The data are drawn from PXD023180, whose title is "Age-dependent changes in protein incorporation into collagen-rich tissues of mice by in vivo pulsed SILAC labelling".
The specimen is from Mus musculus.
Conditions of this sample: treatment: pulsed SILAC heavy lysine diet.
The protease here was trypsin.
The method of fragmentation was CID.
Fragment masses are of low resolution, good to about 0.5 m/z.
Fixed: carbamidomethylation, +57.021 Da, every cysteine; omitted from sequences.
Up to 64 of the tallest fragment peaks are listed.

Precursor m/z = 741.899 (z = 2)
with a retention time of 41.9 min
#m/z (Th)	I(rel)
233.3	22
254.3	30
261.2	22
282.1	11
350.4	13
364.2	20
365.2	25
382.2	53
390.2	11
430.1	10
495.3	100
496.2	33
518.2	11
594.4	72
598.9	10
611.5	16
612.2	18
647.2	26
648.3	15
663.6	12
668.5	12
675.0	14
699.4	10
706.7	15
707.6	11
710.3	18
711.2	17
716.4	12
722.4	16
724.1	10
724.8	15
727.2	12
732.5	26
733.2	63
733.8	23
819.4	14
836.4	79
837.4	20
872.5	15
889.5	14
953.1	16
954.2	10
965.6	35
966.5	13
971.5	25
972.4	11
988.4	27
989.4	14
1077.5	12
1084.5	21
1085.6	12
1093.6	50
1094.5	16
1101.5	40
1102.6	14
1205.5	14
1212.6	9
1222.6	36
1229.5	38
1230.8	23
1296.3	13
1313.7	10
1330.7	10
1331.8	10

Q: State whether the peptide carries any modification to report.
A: Yes, the peptide carries a heavy SILAC label on K12.

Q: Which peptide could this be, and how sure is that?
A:
#1 FLEQQNQVLETK[Label:13C(6)]: 99%

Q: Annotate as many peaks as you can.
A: 233.3 -> a2; 254.3 -> y2; 261.2 -> b2; 365.2 -> y3-H2O; 390.2 -> b3; 518.2 -> b4; 668.5 -> y11++; 733.2 -> p-H2O++; 819.4 -> y7-H2O; 965.6 -> y8; 966.5 -> y8 M+1; 1093.6 -> y9; 1094.5 -> y9 M+1; 1212.6 -> b10-NH3; 1222.6 -> y10; 1229.5 -> b10; 1313.7 -> b11-NH3; 1330.7 -> b11; 1331.8 -> b11 M+1

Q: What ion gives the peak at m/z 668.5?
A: That peak, m/z 668.5, is y11++: the last 11 residues (LEQQNQVLETK), charge 2+.

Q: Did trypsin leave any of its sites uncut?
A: No missed sites.

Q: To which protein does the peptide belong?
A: Keratin, type II cytoskeletal 72 (Krt72, Q6IME9), residues 154 to 165.